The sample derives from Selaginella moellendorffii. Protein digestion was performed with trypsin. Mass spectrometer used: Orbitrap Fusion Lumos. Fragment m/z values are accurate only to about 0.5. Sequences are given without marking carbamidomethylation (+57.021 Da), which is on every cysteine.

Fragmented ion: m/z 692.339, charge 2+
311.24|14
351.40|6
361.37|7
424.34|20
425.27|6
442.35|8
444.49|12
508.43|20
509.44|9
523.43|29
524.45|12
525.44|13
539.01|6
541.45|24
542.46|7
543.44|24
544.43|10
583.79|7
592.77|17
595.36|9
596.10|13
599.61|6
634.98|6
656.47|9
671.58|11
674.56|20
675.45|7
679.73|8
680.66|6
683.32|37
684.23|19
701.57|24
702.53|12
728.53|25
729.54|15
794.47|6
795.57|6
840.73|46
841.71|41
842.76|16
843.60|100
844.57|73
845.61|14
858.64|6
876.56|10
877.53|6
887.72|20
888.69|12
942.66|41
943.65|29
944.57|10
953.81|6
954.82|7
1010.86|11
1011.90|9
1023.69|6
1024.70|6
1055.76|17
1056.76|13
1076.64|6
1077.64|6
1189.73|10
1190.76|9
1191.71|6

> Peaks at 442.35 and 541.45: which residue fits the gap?
The peaks are 99.10 apart, matching valine (V) with residue mass 99.07.

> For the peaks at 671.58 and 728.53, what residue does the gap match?
The interval measures 56.95 and matches glycine (G), residue mass 57.02.

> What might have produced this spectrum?
#1 EAQLVDGYFWR - very high

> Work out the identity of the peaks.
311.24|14 b3-H2O
351.40|6 ?
361.37|7 y2
424.34|20 b4-H2O
425.27|6 ?
442.35|8 b4
444.49|12 ?
508.43|20 y3
509.44|9 y3 13C
523.43|29 b5-H2O
524.45|12 ?
525.44|13 ?
539.01|6 ?
541.45|24 b5
542.46|7 b5 13C
543.44|24 ?
544.43|10 ?
583.79|7 ?
592.77|17 ?
595.36|9 ?
596.10|13 ?
599.61|6 ?
634.98|6 ?
656.47|9 b6
671.58|11 y4
674.56|20 ?
675.45|7 ?
679.73|8 ?
680.66|6 ?
683.32|37 precursor-H2O 2+
684.23|19 ?
701.57|24 ?
702.53|12 ?
728.53|25 y5
729.54|15 y5 13C
794.47|6 ?
795.57|6 ?
840.73|46 ?
841.71|41 ?
842.76|16 ?
843.60|100 y6
844.57|73 ?
845.61|14 ?
858.64|6 b8-H2O
876.56|10 b8
877.53|6 b8 13C
887.72|20 ?
888.69|12 ?
942.66|41 y7
943.65|29 y7 13C
944.57|10 ?
953.81|6 ?
954.82|7 ?
1010.86|11 ?
1011.90|9 ?
1023.69|6 b9
1024.70|6 ?
1055.76|17 y8
1056.76|13 y8 13C
1076.64|6 ?
1077.64|6 ?
1189.73|10 ?
1190.76|9 ?
1191.71|6 ?

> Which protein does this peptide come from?
Uncharacterized protein (SELMODRAFT_417769, D8S3K0), residues 172 to 182 (not unique: other genes encoding it, 1).

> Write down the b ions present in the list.
b4, b5, b6, b8 and b9.